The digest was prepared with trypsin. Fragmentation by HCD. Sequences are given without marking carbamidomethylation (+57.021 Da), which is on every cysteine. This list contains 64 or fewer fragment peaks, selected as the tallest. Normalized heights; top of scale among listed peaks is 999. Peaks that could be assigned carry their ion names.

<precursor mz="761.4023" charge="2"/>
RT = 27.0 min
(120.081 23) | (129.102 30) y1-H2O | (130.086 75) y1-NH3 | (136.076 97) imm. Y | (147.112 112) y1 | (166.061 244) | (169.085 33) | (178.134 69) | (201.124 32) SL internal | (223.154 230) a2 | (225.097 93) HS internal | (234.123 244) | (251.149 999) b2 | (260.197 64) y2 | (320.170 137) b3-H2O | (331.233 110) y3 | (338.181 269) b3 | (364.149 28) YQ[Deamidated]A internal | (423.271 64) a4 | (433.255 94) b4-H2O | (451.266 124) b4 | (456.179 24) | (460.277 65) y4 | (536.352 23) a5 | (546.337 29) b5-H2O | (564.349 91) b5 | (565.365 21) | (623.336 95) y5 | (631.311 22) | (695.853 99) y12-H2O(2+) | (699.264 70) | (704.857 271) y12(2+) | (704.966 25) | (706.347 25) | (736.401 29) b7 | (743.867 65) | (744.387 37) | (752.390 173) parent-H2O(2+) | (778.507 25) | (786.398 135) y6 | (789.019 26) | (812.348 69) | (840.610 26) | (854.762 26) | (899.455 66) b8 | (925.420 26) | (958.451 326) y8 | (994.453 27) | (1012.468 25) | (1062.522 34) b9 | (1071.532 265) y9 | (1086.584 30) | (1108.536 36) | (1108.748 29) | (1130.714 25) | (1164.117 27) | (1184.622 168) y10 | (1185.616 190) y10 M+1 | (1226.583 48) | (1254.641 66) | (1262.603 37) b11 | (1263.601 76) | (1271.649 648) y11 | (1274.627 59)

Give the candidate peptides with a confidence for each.
LHSLLGDYYQ[Deamidated]AIK
Estimated confidence: very high, 99%

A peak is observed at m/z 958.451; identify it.
Peak m/z 958.451 -> y8: the last 8 residues (GDYYQAIK), charge 1+.

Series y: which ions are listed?
y1, y2, y3, y4, y5, y6, y8, y9, y10, y11 and y12.

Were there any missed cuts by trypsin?
Count: 0.

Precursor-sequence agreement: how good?
The calculated m/z is 761.4010, so the error is +1.7 ppm.